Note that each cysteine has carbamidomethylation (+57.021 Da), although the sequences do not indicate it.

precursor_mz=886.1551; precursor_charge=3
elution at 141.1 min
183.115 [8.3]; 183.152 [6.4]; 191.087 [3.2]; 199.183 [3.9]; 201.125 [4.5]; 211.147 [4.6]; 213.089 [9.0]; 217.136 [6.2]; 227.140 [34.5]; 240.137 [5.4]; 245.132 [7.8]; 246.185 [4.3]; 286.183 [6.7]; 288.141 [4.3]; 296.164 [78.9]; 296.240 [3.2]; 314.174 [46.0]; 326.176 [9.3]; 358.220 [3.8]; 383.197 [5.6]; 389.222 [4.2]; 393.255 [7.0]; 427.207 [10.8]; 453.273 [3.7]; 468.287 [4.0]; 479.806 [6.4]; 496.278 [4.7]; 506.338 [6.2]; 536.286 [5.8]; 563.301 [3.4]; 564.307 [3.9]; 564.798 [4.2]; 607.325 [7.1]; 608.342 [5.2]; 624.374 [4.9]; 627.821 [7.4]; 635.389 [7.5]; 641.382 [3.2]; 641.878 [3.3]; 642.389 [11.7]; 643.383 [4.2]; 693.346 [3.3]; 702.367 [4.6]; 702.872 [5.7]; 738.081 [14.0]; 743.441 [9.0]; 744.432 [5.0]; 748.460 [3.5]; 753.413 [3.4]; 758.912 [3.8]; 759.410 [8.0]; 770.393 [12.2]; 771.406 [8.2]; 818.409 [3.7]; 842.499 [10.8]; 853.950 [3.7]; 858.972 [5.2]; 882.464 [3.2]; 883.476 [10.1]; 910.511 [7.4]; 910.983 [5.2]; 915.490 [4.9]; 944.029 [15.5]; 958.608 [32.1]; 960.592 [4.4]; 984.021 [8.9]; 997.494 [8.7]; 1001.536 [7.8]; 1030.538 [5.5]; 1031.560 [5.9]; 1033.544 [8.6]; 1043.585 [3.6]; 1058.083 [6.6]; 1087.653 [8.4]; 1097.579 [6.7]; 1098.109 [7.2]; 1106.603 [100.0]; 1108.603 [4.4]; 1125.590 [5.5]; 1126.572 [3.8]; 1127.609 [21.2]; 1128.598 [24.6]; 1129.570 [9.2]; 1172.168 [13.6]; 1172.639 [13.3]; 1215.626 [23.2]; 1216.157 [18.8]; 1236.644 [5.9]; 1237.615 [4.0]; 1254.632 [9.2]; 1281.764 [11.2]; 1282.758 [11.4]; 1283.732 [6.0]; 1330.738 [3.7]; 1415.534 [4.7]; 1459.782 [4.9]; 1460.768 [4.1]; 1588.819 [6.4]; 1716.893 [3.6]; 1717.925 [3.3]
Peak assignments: none
Plausible peptides: no confident match
Neutral mass: 2655.443 Da

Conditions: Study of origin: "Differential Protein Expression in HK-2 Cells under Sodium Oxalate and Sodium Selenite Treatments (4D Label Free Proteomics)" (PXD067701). This one is from Homo sapiens. Recorded for this sample: strain: HK-2; material: cells. Digestion: trypsin. Spectra were recorded on Q Exactive using HCD fragmentation.